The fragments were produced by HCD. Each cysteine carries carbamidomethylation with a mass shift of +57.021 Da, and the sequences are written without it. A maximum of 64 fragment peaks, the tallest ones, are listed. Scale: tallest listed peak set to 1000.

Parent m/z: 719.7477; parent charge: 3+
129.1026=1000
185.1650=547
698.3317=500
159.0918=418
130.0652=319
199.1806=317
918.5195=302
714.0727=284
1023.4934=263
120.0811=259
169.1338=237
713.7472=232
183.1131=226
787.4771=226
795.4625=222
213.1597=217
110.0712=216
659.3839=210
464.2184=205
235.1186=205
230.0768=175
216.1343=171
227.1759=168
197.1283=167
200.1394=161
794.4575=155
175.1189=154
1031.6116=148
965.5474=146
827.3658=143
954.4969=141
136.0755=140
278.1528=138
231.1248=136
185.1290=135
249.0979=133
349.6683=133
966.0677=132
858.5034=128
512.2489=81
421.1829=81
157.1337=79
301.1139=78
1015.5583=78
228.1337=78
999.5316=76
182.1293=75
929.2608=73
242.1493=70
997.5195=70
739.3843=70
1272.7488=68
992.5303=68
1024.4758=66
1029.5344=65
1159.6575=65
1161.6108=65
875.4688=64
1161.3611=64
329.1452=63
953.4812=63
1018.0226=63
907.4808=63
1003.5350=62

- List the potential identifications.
  QVDVKMAILQIMKELNKR
Confidence: 99%

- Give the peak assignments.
  y(1) = 175.1189, a(2) = 200.1394, b(2) = 228.1337, y(5) = 659.3839, prec-H2O³⁺ = 713.7472, prec-NH3³⁺ = 714.0727, y(6) = 787.4771, y(13)²⁺ = 794.4575, y(14)²⁺ = 858.5034, y(7) = 918.5195, y(16)²⁺ = 965.5474, y(8) = 1031.6116, y(9) = 1159.6575, y(10) = 1272.7488

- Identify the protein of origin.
  Transcription intermediary factor 1-beta (TRIM28, Q13263), residues 292 to 309.